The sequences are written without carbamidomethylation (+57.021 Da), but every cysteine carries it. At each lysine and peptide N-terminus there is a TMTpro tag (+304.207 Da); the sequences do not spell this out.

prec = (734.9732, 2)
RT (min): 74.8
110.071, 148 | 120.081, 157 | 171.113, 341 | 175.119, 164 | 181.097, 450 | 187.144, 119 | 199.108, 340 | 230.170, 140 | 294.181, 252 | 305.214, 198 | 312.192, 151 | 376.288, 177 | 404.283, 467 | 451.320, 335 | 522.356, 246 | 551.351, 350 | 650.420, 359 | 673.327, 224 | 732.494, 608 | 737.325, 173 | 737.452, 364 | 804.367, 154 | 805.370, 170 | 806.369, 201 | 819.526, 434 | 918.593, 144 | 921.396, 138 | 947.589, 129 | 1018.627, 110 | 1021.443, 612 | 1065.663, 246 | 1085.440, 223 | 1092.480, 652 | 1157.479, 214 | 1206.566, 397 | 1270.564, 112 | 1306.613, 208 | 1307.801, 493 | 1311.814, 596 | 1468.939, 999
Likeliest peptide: VFVSPLAK - 99%
Elemental formula: C58[13C]14H119N11[15N]4O16; Calculated mass: 1467.9310 Da; Error: +0.6 ppm; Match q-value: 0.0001; Protein match: Dihydrolipoyllysine-residue acetyltransferase component of pyruvate dehydrogenase complex, mitochondrial (Dlat, P08461); Location: 341-348; Taxon: Rattus norvegicus
Annotated peaks: Imm-F (120.081); cleaved tag (305.214); a1 (376.288); b1 (404.283); y1 (451.320); y2 (522.356); b2 (551.351); b3 (650.420); y4 (732.494); b4 (737.452); y5 (819.526); y6 (918.593); b6 (947.589); b7 (1018.627); y7 (1065.663); precursor (1468.939)

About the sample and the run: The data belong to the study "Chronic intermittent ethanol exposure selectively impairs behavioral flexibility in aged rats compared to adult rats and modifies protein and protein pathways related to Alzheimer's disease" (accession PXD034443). Sample: Rattus norvegicus. The sample: material: hippocampus; time: aged (70 weeks old at start); tmt mix: ethanol gavage and water gavage rats; fraction: 3. Enzyme used for proteolysis: trypsin. The peptides were measured on Q Exactive HF.